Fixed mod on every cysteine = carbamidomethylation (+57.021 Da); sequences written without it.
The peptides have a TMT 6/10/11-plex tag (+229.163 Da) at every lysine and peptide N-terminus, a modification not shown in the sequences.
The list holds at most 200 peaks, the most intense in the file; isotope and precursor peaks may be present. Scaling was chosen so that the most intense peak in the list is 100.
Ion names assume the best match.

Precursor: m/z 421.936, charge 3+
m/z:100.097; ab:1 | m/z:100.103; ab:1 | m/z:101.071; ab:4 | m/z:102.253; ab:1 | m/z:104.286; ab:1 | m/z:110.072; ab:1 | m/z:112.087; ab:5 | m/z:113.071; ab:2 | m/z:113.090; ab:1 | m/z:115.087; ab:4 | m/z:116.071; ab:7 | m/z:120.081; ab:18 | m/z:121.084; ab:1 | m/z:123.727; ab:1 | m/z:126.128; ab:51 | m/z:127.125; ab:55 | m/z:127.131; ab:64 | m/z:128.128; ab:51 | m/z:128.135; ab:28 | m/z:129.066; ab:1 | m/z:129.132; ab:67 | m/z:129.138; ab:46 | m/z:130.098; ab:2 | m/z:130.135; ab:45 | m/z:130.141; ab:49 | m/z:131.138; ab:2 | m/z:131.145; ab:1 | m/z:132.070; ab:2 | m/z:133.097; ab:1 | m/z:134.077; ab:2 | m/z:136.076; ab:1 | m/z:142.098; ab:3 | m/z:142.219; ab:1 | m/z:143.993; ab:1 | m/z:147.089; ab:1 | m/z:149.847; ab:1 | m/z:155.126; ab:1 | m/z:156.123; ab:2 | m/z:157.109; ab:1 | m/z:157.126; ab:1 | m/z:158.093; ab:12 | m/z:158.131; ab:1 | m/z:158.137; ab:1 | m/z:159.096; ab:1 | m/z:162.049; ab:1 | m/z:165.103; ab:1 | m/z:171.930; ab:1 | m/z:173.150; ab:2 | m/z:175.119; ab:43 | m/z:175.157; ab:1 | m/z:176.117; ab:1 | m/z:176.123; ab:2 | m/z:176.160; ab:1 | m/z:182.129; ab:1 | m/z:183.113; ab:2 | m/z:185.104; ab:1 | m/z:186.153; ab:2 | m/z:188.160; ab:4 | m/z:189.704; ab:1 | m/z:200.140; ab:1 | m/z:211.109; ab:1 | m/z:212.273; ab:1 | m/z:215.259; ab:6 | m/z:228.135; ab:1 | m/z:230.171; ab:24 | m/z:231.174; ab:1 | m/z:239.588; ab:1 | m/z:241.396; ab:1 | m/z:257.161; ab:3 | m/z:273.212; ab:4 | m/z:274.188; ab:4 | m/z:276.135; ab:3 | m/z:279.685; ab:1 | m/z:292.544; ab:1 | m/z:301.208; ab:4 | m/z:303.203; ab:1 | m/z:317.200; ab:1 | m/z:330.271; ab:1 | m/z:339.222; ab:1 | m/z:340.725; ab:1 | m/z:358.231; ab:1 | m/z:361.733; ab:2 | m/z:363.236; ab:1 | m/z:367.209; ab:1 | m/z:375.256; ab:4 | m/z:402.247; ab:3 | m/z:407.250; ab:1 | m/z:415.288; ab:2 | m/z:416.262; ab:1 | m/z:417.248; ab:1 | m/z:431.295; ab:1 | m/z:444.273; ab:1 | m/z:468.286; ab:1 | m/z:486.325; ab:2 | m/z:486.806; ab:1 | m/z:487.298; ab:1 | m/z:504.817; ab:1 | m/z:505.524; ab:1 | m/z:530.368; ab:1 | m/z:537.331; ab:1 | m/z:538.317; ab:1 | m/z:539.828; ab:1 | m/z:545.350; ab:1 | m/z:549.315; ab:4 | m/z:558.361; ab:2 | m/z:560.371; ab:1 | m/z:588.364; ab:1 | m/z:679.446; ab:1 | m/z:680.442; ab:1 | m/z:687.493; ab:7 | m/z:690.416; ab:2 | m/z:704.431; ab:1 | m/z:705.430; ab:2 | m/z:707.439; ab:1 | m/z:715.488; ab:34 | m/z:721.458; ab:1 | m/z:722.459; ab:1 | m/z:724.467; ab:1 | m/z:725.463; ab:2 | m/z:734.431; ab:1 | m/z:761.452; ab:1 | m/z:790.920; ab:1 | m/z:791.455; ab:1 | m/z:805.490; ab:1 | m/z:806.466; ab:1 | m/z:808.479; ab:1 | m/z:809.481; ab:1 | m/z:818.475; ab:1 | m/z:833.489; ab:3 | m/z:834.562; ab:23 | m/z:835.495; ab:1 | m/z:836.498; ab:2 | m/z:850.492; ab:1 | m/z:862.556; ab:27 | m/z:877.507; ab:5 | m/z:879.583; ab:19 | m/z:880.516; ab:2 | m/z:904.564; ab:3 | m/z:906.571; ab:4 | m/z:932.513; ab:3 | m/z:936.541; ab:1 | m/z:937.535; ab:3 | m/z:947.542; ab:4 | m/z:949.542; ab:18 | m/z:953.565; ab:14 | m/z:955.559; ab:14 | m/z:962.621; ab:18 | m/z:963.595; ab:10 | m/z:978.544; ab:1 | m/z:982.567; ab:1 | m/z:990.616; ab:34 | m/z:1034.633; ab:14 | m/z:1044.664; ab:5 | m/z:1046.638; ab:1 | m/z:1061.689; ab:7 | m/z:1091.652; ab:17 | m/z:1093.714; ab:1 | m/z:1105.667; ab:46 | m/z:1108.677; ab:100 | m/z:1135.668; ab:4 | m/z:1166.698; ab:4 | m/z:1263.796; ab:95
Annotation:
  175.12 y1
  274.19 y2
  402.25 y3
  549.32 y4
  906.57 y5
  963.60 y6
  301.21 b1
  358.23 b2
  715.49 b3
  862.56 b4
  990.62 b5
  545.35 b6 2+
  157.11 y1-H2O
  158.09 y1-NH3
  257.16 y2-NH3
  486.81 b5-H2O 2+
  487.30 b5-NH3 2+
  273.21 a1
  687.49 a3
  834.56 a4
  962.62 a5
  416.26 precursor-NH3 3+
  1263.80 precursor
  690.42 internal-GKFQ
  101.07 imm. Q
  112.09 imm. R-NH3
  120.08 imm. F
  230.17 whole tag
  126.13 reporter ion
  127.13 reporter ion
  127.13 reporter ion
  128.13 reporter ion
  128.14 reporter ion
  129.13 reporter ion
  129.14 reporter ion
  130.14 reporter ion
  130.14 reporter ion
  131.14 reporter ion
  131.15 reporter ion
  113.09 imm. R-NH3 M+1
  121.08 imm. F M+1
  159.10 y1-NH3 M+1
  176.12 y1 M+1
  231.17 whole tag M+1
Match: AGKFQVR [0.99]
Calculated mass: 1262.7865 Da
Explained intensity: 68%
Bonds covered: 6 of 6
Measured neutral mass: 1262.786 Da

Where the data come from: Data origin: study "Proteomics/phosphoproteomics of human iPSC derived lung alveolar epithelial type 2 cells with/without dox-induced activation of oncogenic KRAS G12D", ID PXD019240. This one is from Homo sapiens. The sample: strain: iPSC line with NKX2-1 GFP and SFTPC tdTomato reporters; material: iPSC-derived alveolar epithelial type 2 cells; genotype: doxycycline-inducible KRAS G12D in AAVS1; extract: whole proteome; tmt mix: doxycycline vs vehicle. For digestion, trypsin was used. The data come from Q Exactive HF-X. These are deconvoluted peaks, so an ion of higher charge, the precursor included, can appear at its 1+ m/z.